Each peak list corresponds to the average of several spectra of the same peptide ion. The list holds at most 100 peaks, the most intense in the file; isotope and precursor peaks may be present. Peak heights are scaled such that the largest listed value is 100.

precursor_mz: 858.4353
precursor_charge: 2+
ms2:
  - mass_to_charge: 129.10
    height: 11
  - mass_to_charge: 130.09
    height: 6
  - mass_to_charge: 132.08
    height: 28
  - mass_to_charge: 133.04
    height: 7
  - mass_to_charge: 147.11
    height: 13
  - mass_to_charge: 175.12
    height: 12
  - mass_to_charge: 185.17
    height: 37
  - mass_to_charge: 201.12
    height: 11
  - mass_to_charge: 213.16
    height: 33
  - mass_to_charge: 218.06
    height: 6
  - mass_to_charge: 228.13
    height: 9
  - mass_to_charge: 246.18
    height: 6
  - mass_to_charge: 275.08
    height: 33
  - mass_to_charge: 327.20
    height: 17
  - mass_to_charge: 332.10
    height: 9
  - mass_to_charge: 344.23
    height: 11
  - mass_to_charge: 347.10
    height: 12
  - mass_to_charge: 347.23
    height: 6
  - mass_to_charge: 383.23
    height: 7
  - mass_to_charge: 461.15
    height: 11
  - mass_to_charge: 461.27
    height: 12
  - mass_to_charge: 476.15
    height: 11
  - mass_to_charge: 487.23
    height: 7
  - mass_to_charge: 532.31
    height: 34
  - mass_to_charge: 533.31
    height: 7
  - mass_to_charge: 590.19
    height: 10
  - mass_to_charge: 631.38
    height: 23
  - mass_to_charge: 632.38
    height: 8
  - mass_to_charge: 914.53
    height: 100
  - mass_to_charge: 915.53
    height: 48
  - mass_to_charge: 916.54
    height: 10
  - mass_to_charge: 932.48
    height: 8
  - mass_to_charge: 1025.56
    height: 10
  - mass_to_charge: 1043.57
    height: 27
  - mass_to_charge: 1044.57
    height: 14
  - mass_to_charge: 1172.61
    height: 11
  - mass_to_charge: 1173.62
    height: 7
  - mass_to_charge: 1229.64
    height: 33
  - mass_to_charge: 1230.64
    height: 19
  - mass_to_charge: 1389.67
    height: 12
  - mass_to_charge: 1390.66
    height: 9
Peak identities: y1 = 147.11 | y2 = 246.18 | y3 = 347.23 | y4 = 461.27 | y5 = 532.31 | y6 = 631.38 | y9 = 914.53 | y10 = 1043.57 | y11 = 1172.61 | y12 = 1229.64 | y13 = 1389.67 | b2 = 213.16 | b3 = 327.20 | b4 = 487.23 | y1-H2O = 129.10 | y1-NH3 = 130.09 | y10-H2O = 1025.56 | a2 = 185.17 | int. TV = 201.12 | int. C[+57.0215]G = 218.06 | int. LN = 228.13 | int. NC[+57.0215] = 275.08 | int. NC[+57.0215]G = 332.10 | int. C[+57.0215]GE = 347.10 | int. PSVV = 383.23 | int. NC[+57.0215]GE = 461.15 | int. C[+57.0215]GEE = 476.15 | immonium C(cam) = 133.04 | y5 isotope = 533.31 | y6 isotope = 632.38 | y9 isotope = 915.53 | y9 2nd isotope = 916.54 | y10 isotope = 1044.57 | y11 isotope = 1173.62 | y12 isotope = 1230.64 | y13 isotope = 1390.66
Call: VLNC[+57.0215]GEEPSVVANTVK
Confidence: 99%
Molecular formula: C72H122N20O26S; Calculated mass: 1714.8560 Da; Intensity explained: 90%; Backbone bonds with an ion: 12 of 15; Protein match: Chaperonin GroEL (groEL, P0A6F5); Protein positions: 455-470; Taxon: Escherichia coli; Stretches of unproven order: V1-L2, P8-V10

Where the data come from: Species: Escherichia coli. These are HCD spectra.